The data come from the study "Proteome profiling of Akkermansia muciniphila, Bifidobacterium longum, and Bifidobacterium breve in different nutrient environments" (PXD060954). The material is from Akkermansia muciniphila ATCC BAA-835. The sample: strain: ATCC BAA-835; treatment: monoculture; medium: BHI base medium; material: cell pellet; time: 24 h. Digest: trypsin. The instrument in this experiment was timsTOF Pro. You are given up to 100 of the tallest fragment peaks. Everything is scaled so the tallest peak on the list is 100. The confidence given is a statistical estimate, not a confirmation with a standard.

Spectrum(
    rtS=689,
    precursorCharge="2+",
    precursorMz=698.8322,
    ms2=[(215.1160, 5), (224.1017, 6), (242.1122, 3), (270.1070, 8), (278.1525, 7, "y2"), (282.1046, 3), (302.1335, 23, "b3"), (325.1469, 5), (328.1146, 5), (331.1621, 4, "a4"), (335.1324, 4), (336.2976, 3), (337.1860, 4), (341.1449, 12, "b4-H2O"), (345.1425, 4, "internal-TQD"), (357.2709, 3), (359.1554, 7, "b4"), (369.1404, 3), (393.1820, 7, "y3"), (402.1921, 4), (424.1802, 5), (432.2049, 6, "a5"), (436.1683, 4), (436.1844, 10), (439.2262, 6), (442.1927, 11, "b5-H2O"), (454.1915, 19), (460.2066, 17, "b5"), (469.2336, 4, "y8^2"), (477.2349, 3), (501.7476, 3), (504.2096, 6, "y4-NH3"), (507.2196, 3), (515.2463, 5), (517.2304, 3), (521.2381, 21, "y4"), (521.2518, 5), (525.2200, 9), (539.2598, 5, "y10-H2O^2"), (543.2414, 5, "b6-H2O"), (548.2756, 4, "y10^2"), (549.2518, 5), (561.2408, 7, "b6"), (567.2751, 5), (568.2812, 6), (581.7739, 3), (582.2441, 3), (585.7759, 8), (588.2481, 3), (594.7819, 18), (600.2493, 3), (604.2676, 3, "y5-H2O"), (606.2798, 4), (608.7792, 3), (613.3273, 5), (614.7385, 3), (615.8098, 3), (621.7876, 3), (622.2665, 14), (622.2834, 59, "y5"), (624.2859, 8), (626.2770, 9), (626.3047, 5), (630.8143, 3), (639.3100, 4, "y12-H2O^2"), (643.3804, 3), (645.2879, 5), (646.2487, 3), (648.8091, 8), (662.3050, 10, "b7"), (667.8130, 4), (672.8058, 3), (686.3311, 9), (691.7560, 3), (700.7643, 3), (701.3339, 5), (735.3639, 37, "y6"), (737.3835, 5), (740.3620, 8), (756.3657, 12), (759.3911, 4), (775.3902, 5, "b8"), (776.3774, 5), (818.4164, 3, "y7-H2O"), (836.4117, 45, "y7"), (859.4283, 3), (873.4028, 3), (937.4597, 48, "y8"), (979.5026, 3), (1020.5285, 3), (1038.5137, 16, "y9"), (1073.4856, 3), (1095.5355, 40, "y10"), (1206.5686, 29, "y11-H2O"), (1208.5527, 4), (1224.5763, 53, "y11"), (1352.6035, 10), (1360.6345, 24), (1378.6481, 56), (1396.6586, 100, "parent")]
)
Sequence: TAEGTTTITQDMK
Confidence: firm
Modified residues: none
Theoretical neutral mass: 1395.6552 Da
Intensity explained: 58%
Bonds covered: 10 of 12
Observed mass: 1395.650 Da
Termini: one end was not made by the enzyme